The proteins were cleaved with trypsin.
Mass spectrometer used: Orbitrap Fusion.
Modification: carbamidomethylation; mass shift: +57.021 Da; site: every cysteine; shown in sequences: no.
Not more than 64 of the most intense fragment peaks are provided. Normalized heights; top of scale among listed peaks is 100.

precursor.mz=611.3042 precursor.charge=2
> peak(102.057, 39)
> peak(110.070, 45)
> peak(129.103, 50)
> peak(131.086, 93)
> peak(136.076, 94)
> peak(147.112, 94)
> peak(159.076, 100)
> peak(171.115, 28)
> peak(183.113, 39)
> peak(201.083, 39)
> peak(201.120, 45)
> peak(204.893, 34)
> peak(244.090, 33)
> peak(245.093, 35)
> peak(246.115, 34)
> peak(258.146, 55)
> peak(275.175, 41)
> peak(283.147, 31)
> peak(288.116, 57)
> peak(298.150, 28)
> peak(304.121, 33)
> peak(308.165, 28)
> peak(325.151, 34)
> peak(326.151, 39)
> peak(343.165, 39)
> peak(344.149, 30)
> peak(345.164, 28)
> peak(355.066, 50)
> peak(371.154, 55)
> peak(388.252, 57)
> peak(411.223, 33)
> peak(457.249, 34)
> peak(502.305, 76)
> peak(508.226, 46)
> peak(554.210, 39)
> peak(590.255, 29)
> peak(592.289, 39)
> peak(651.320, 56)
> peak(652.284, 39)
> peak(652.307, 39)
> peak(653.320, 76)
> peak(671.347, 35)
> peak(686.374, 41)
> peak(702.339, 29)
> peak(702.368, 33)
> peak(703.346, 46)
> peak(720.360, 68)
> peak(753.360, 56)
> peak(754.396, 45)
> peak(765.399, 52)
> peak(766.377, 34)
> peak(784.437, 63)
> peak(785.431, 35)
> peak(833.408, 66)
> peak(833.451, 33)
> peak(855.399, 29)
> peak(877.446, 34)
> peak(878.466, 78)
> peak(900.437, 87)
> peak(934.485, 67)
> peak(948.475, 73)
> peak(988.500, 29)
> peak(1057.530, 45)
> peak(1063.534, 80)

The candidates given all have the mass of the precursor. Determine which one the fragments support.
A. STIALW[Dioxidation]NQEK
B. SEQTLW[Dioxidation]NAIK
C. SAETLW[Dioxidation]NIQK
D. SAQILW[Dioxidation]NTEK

SAETLW[Dioxidation]NIQK, choice C.

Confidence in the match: 85%
Annotation: b(2) at 159.076, y(1) at 147.112, y(8) at 1063.534, y(4) at 502.305, y(5) at 720.360, y(7) at 934.485, b(3) at 288.116, y(3) at 388.252, y(2)-NH3 at 258.146, b(4)-H2O at 371.154, y(1)-H2O at 129.103, y(5)-NH3 at 703.346, y(2) at 275.175, y(6) at 833.451